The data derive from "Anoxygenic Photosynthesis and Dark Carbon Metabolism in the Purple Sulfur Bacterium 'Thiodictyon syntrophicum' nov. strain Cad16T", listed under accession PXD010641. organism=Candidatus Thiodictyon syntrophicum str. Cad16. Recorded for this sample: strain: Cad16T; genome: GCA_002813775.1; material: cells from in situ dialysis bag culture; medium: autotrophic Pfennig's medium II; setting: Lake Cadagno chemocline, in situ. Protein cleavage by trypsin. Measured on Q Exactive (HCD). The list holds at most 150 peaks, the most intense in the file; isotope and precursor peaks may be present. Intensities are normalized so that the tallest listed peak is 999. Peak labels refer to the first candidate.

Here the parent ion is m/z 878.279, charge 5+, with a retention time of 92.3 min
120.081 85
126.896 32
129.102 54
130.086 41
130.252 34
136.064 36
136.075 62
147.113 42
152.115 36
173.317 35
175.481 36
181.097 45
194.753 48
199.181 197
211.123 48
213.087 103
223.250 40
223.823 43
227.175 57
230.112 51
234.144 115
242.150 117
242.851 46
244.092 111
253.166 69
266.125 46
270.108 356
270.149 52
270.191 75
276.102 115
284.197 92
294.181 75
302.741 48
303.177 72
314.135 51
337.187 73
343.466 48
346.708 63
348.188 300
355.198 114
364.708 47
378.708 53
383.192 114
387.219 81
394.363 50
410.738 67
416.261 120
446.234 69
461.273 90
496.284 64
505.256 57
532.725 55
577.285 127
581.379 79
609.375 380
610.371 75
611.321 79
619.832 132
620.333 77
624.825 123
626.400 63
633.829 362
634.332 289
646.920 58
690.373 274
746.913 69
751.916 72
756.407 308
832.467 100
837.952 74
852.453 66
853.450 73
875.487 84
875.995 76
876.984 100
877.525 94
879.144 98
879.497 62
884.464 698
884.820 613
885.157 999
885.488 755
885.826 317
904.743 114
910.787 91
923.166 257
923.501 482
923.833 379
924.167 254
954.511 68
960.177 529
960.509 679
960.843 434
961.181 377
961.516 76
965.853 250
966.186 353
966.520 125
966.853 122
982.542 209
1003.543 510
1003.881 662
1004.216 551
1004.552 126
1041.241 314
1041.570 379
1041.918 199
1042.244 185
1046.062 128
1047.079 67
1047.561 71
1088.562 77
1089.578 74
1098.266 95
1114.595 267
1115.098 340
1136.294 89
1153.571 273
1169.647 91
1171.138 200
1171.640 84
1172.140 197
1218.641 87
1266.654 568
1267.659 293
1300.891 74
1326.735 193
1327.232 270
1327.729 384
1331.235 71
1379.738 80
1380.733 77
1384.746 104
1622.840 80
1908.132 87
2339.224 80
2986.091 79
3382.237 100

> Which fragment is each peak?
  147.113 y1
  234.144 y2
  348.188 y3
  461.273 y4
  751.916 y14^2
  1046.062 y19^2
  1114.595 y20^2
  1171.138 y21^2
  1326.735 y24^2
  884.820 y24^3
  923.166 y25^3
  965.853 y26^3
  1003.543 y27^3
  1041.241 y28^3
  1136.294 y31^3
  270.191 b2
  496.284 b4
  609.375 b5
  756.407 b6
  378.708 b6^2
  884.464 b7
  1153.571 b10
  577.285 b10^2
  1266.654 b11
  633.829 b11^2
  1379.738 b12
  690.373 b12^2
  746.913 b13^2
  129.102 y1-H2O
  130.086 y1-NH3
  923.501 y17-H2O^2
  253.166 b2-NH3
  624.825 b11-H2O^2
  581.379 a5
  199.181 internal LI-CO
  213.087 internal PD
  227.175 internal LI
  242.150 internal IQ
  244.092 internal QD
  266.125 internal HQ
  270.108 internal PDG
  276.102 internal M(+15.99)Q
  284.197 internal GLI
  314.135 internal DPT
  383.192 internal PDGL
  120.081 imm(F)
  634.332 b11^2 M+1
  885.157 y24^3 M+1
  885.488 y24^3 M+2
  885.826 y24^3 M+3
  966.186 y26^3 M+1
  966.520 y26^3 M+2
  966.853 y26^3 M+3
  1003.881 y27^3 M+1
  1004.216 y27^3 M+2
  1004.552 y27^3 M+3
  1041.570 y28^3 M+1
  1115.098 y20^2 M+1
  1171.640 y21^2 M+1
  1172.140 y21^2 M+2
  1267.659 b11 M+1
  1327.232 y24^2 M+1
  1327.729 y24^2 M+2
  1380.733 b12 M+1

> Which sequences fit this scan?
LREPIM(+15.99)QPDGLIIQDPTLLHQVDVFSGLRPDGFVLINSK (99%)

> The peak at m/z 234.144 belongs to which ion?
Assignment for m/z 234.144: y2, i.e. the last 2 residues (SK), charge 1+.

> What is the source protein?
2-oxoacid:acceptor oxidoreductase (THSYN_07075, A0A2K8UGK3), residues 60 to 98.

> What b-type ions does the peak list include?
b2, b4, b5, b6, b7, b10, b11, b12 and b13.